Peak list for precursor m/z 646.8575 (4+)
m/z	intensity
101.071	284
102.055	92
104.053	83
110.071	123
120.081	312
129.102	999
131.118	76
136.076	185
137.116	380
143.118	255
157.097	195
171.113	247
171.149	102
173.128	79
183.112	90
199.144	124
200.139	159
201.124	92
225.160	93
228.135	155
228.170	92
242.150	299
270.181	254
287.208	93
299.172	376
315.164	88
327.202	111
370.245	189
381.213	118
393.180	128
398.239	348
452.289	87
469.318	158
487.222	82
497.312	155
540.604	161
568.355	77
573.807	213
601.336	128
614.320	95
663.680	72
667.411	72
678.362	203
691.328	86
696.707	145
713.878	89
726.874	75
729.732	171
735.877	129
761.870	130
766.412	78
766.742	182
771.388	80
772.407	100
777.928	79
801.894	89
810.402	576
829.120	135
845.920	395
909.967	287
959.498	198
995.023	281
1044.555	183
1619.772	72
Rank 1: VGLQVVAVKAPGFGDNRKNQLKDM
Est. probability: 99%
Competing matches: n/a
Molecular formula: C113H190N34O33S; Calculated mass: 2583.3955 Da; Precursor mass error: +2.1 ppm; Species: Homo sapiens; Precursor neutral mass: 2583.401 Da; Residues the ladder does not order: G12-D15, N16-L21, K22-M24
Ion assignments: a2 = 129.102 | y14++ = 810.402 | y15++ = 845.920 | int. GLQ = 299.172 | b4 = 398.239 | imm F = 120.081 | int. LQ = 242.150 | y16++ = 909.967 | imm Q = 101.071 | y18++ = 995.023 | int. GL-CO = 143.118 | b3 = 270.181 | int. GL = 171.113 | y9++ = 573.807 | y17++ = 959.498 | b2 = 157.097 | a4 = 370.245 | y19++ = 1044.555 | y20+++ = 729.732 | y14+++ = 540.604 | int. KA = 200.139 | b5 = 497.312 | int. QV = 228.135 | y19+++ = 696.707 | y23+++ = 829.120 | y13++ = 761.870 | y3 = 393.180 | int. VV = 199.144 | b4-NH3 = 381.213 | int. QVV = 327.202 | int. VV-CO = 171.149 | y21+++ = 772.407 | int. VK = 228.170 | y14-NH3++ = 801.894 | imm M = 104.053 | y18+++ = 663.680 | b7 = 667.411

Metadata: organism=Homo sapiens. The sample: strain: MCF-7; material: cell lysate; method: SILAC, Q Exactive; silac pair: MCF-7 vs MCF-7 control. Ions fragmented via HCD.